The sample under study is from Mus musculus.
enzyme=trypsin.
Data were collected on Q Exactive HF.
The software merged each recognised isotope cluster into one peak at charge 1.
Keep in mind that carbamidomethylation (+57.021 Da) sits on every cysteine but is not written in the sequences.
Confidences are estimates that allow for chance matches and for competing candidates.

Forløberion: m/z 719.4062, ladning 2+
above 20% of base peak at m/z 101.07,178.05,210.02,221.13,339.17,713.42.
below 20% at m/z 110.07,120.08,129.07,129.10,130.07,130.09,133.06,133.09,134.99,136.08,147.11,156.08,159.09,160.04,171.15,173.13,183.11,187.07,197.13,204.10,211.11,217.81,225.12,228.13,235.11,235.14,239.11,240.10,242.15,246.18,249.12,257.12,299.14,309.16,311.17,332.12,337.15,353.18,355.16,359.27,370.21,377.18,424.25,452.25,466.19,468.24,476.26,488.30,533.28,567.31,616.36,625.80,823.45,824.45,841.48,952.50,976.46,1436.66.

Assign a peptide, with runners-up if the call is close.
QVQLQQPGAELVK
Confidence: almost certain

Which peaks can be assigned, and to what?
a1+ 101.07
int(GA) 129.07
y1-H2O+ 129.10
y1-NH3+ 130.09
y1+ 147.11
b2-NH3+ 211.11
b2+ 228.13
int(QL) 242.15
y2+ 246.18
int(QQ) 257.12
b3-NH3+ 339.17
int(PGAE) 355.16
y3+ 359.27
int(QLQ) 370.21
b4-NH3+ 452.25
int(PGAEL) 468.24
y4+ 488.30
int(PGAELV) 567.31
y7+ 713.42
y8-NH3+ 824.45
y8+ 841.48
y9-NH3+ 952.50

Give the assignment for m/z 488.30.
m/z 488.30, ion y4+, the last 4 residues (ELVK), charge 1+.

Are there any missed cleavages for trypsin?
Count: 0.

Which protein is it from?
Ig heavy chain V region TEPC 1017 (P03980), residues 20 to 32; number of other genes with the same peptide: 15.